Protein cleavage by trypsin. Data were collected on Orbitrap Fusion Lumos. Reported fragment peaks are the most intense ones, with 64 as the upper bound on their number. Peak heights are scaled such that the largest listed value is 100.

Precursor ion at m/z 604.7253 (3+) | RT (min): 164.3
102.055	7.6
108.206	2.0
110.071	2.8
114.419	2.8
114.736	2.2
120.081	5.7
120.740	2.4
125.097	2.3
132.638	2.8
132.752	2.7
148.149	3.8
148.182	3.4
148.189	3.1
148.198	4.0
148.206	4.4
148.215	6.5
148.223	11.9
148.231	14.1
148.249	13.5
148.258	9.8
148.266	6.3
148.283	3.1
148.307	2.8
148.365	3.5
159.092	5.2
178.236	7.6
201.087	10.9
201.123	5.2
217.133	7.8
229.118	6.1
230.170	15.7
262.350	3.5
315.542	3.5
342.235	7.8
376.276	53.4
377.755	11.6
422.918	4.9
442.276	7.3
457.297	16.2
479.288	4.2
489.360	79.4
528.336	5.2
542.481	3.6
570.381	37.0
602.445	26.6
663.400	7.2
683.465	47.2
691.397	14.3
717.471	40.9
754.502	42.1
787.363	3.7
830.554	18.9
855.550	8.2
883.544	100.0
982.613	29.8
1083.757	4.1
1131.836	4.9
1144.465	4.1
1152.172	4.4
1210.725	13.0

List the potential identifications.
(+229.16)-NLLLAEVIN(+0.98)IIK(+229.16)
Estimated probability: 99%
Other candidates: none

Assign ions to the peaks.
102.055 (imm. E) | 201.087 (AE internal) | 201.123 (EV-28 internal) | 229.118 (EV internal) | 230.170 (tag ion) | 376.276 (y1) | 457.297 (b2) | 489.360 (y2) | 570.381 (b3) | 602.445 (y3) | 683.465 (b4) | 717.471 (y4) | 754.502 (b5) | 830.554 (y5) | 855.550 (a6) | 883.544 (b6) | 982.613 (b7) | 1210.725 (b9)